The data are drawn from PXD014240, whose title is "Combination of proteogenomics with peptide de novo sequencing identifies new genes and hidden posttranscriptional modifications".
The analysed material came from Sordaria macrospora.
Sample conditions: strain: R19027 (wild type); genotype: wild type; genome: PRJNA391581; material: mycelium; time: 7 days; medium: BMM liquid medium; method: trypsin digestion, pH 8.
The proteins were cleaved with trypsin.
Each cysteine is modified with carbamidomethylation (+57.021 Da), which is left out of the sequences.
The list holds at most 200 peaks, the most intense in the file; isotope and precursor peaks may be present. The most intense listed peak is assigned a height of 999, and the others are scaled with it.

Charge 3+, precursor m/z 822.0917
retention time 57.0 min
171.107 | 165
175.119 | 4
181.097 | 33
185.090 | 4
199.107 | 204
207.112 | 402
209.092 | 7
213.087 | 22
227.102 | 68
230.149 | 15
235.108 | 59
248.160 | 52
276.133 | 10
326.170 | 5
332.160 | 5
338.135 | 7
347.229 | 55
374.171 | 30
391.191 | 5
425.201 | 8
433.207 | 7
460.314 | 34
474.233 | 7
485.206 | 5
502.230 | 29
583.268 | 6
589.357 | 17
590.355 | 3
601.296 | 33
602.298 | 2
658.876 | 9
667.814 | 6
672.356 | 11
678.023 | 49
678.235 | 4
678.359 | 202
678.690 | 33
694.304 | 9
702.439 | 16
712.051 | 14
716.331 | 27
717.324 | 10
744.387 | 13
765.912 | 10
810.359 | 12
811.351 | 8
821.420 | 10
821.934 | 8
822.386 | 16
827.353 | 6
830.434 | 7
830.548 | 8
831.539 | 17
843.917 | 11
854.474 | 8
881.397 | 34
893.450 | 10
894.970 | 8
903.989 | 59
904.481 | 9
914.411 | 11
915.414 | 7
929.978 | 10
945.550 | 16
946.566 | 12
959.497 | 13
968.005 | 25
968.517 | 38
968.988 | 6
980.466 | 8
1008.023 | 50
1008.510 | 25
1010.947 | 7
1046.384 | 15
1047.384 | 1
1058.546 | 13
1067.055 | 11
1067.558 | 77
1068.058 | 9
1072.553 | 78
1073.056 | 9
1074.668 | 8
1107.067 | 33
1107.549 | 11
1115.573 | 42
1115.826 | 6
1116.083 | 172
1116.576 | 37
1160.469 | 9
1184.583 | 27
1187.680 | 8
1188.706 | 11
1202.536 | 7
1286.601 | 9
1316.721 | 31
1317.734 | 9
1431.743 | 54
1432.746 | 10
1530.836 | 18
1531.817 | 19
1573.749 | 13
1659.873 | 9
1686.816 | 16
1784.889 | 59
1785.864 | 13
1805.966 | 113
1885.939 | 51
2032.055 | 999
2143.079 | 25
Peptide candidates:
  SFPTPEFQVDENKDKLEIVTK [confident, 99%]
Mods: none | Formula: C111H174N26O37 | Precursor mass error: -0.0 ppm | Matched intensity: 58% | Bonds covered: 13 of 20 | Species: Sordaria macrospora | Observed mass: 2463.253 Da
Fragment annotation: 248.160 y2 | 347.229 y3 | 460.314 y4 | 589.357 y5 | 702.439 y6 | 945.550 y8 | 658.876 y11^2 | 1530.836 y13 | 765.912 y13^2 | 1805.966 y15 | 968.005 y16^2 | 2032.055 y17 | 1067.055 y18^2 | 1115.573 y19^2 | 235.108 b2 | 332.160 b3 | 433.207 b4 | 230.149 y2-H2O | 894.970 y15-NH3^2 | 959.497 y16-NH3^2 | 1008.023 y17-NH3^2 | 1058.546 y18-NH3^2 | 1107.067 y19-NH3^2 | 207.112 a2 | 181.097 int. PT-H2O | 199.107 int. PT | 209.092 int. PE-H2O | 227.102 int. PE | 276.133 int. FQ | 374.171 int. PEF | 425.201 int. PTPE | 502.230 int. PEFQ | 601.296 int. PEFQV | 590.355 y5 iso1 | 602.298 int. PEFQV iso1
Likely also present: NEKDAEEDDIPDLVAGENFESK, charge 3, m/z 822.04; its peaks: 810.359 y7 | 881.397 y8 | 980.466 y9 | 1046.384 b9